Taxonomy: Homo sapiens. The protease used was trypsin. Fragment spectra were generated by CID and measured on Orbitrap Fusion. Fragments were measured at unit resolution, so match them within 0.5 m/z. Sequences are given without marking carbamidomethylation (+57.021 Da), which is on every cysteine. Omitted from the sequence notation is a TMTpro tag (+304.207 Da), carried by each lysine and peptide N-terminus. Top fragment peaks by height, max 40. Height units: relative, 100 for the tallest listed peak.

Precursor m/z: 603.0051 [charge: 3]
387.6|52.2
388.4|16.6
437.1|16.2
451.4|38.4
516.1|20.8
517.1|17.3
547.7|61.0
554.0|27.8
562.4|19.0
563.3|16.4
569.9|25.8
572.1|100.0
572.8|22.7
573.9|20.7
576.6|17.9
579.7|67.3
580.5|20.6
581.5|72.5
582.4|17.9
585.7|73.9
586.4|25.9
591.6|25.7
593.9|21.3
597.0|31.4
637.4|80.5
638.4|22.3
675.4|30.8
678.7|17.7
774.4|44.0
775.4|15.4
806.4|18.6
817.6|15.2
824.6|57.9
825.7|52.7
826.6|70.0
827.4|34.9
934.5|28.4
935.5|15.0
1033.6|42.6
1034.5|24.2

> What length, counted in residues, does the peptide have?
Its length is 10 residues.

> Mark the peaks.
y(1) at 451.4 | y(3) at 637.4 | y(4) at 774.4 | b(3) at 675.4 | b(4) at 806.4 | b(5) at 934.5 | b(6) at 1033.6 | b(7)++ at 585.7 | b(2) or y(2)-H2O at 562.4 | parent-H2O+++ at 597.0 | y(3) isotope at 638.4 | y(4) isotope at 775.4 | b(5) isotope at 935.5 | b(6) isotope at 1034.5

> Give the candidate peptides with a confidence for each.
1. QELMQVHGEK - 0.99

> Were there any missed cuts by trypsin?
No.